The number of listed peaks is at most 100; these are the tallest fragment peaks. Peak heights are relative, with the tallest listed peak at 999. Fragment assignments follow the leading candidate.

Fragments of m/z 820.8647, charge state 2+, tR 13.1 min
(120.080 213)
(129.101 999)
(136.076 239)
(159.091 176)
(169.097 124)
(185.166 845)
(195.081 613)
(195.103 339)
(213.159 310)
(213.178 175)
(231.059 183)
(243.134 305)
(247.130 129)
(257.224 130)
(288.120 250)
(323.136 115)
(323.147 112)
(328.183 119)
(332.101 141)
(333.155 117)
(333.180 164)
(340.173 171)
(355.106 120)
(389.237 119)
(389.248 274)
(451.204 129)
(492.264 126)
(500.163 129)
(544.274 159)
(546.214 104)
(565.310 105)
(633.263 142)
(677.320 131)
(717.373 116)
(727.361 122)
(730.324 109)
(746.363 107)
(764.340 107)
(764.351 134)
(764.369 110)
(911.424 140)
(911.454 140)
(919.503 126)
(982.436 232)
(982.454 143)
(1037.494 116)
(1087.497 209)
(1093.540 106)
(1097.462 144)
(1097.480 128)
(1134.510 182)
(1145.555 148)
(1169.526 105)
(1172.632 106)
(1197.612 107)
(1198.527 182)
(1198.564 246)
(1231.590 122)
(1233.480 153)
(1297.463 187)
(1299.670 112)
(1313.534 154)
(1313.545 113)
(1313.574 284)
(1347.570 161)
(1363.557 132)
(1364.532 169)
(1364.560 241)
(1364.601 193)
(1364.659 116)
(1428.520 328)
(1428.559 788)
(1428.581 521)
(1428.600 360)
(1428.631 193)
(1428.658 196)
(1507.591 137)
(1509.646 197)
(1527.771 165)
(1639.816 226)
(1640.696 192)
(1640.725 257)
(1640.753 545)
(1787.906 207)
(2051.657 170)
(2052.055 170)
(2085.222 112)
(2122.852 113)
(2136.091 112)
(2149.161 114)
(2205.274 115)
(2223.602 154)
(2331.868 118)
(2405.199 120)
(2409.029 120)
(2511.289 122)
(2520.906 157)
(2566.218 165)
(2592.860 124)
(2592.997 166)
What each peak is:
389.24  y3
677.32  y6
764.37  y7
982.44  y9
1097.46  y10
1198.53  y11
1313.53  y12
1428.56  y13
213.16  b2
328.18  b3
730.32  b7
1509.65  b14
243.13  y2-H2O
746.36  y7-H2O
1134.51  y11-CH4SO
1364.56  y13-CH4SO
1363.56  b13-NH3
185.17  a2
288.12  int. TDA
Possible identities:
1) LVDDTDAM(ox)SNACKEL (prob. 99%)
PTMs: oxidation on M8; Calculated monoisotopic mass: 1639.7069 Da; Intensity explained: 24%; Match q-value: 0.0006; Taxon: Homo sapiens

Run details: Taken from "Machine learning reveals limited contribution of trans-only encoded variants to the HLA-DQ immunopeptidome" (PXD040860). The origin of the sample is Homo sapiens. The spectra come from peptides that were not subjected to protease digestion. The mass spectrometer used for acquisition was TripleTOF 5600.